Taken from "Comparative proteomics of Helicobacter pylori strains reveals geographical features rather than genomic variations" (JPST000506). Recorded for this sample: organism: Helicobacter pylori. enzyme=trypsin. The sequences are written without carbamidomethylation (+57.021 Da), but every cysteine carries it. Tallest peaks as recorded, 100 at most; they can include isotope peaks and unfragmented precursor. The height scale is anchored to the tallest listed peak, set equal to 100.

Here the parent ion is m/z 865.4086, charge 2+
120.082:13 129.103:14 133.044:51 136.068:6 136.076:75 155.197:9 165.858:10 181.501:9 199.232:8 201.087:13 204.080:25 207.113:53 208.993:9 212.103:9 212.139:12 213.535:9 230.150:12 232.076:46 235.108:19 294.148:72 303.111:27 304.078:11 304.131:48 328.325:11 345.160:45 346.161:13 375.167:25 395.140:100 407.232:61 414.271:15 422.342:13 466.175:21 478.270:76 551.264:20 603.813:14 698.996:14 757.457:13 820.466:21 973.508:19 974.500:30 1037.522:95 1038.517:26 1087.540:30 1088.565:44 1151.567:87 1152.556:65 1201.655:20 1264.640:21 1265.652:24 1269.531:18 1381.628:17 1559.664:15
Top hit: YACALNGCTQLALM(ox)K
Chance of being right: 99%
Modifications: oxidation on M14 | Calculated mass: 1728.7997 Da | Precursor mass error: +1.7 ppm | Matched intensity: 65% | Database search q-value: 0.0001 | Source protein: Adenylosuccinate synthetase (purA, P56137) | Protein's organism: Helicobacter pylori | Observed mass: 1728.803 Da | Stretches of unproven order: Y1-A2, G7-C8, T9-L11, M14-K15
Explained peaks:
| m/z | ion |
|---|---|
| 395.14 | b3 |
| 1037.52 | y9 |
| 1151.57 | y10 |
| 478.27 | y4 |
| 136.08 | Y immonium |
| 294.15 | y2 |
| 407.23 | y3 |
| 207.11 | a2 |
| 133.04 | C(cam) immonium |
| 232.08 | internal AC |
| 345.16 | internal CAL |
| 303.11 | internal ACA |
| 1038.52 | y9 iso1 |
| 204.08 | internal AC-CO |
| 1265.65 | y11 iso1 |
| 820.47 | y7 |
| 466.18 | b4 |
| 1264.64 | y11 |
| 235.11 | b2 |
| 414.27 | y4-CH4SO |
| 129.10 | y1-H2O |
| 346.16 | internal CAL iso1 |
| 230.15 | y2-CH4SO |